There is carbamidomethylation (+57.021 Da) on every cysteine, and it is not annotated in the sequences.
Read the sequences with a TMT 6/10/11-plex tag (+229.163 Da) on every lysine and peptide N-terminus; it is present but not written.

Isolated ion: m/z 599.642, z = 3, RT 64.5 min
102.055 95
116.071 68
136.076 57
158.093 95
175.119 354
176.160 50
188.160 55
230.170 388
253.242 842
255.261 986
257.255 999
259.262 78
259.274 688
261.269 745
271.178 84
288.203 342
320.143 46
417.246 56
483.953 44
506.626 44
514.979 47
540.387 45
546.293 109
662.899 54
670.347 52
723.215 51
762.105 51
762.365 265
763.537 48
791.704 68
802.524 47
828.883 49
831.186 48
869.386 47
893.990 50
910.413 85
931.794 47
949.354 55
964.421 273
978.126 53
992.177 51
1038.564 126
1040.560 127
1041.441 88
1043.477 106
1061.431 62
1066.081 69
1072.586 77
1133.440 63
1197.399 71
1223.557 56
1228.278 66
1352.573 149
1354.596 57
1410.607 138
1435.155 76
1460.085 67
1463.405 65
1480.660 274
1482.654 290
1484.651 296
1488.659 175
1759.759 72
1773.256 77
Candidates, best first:
1. MKDSDSEEELR (confidence 50%)
2. MKDSDSEEEIR (confidence 50%)
Peak identities (first sequence): 102.055: imm. E | 158.093: y(1)-NH3 | 175.119: y(1) | 230.170: tag ion | 271.178: y(2)-NH3 | 288.203: y(2) | 417.246: y(3) | 546.293: y(4) | 762.365: y(6) | 964.421: y(8) | 1061.431: y(9)-H2O

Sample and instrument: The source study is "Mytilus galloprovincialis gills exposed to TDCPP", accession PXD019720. The sample analysed here came from Mytilus galloprovincialis. Experimental condition: run type: fraction series; material: gills; mixed conditions: control, solvent control (acetone) and TDCPP 10 µg/L at 7 and 28 days; extract: high pH reversed-phase peptide fraction; fraction: fraction 1. Proteolysis: trypsin. MS/MS acquired on LTQ Orbitrap Elite.